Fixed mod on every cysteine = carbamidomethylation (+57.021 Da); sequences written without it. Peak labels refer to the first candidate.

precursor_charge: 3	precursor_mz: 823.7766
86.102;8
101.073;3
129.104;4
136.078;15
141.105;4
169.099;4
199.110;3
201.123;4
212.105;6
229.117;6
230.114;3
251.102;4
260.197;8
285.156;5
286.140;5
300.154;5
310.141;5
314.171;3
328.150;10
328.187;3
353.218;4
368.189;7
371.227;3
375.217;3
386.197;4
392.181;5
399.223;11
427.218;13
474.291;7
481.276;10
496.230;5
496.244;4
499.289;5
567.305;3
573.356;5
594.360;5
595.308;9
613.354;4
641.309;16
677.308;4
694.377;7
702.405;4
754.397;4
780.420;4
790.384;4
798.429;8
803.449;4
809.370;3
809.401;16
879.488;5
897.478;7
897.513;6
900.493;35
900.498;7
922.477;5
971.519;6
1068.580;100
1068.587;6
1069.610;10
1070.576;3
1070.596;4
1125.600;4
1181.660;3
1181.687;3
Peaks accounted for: 260.20 y2, 375.22 y3, 474.29 y4, 573.36 y5, 702.41 y6, 803.45 y7, 900.50 y8, 1068.59 y10, 1181.69 y11, 285.16 b3, 386.20 b4, 499.29 b5, 798.43 b8, 897.51 b9, 1125.60 b11, 368.19 b4-18, 481.28 b5-18, 594.36 b6-18, 780.42 b8-18, 879.49 b9-18, 129.10 a2, 286.14 int DAV, 300.15 int LDA, 310.14 int PTE-18, 314.17 int VVD, 328.15 int PTE, 328.19 int VID, 392.18 int IDY, 399.22 int LDAV, 427.22 int PTEV, 595.31 int PAPTEV, 641.31 int PTEVVD, 136.08 Y immonium
Candidate peptides:
* GVQTLLDAVIDYLPAPTEVVDIK [0.99]
Modified residues: none; Explained intensity: 43%; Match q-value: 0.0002; Protein: Elongation factor G (fusA, P56002); Protein positions: 267-289; Species: Helicobacter pylori; Neutral mass: 2468.308 Da; Order not shown by the fragments: G1-Q3, L6-A8, I10-D11, P14-A15, I22-K23

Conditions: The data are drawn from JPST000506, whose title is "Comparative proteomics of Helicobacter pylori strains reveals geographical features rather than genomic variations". Recorded for this sample: organism: Helicobacter pylori. Proteins were subjected to digestion with trypsin.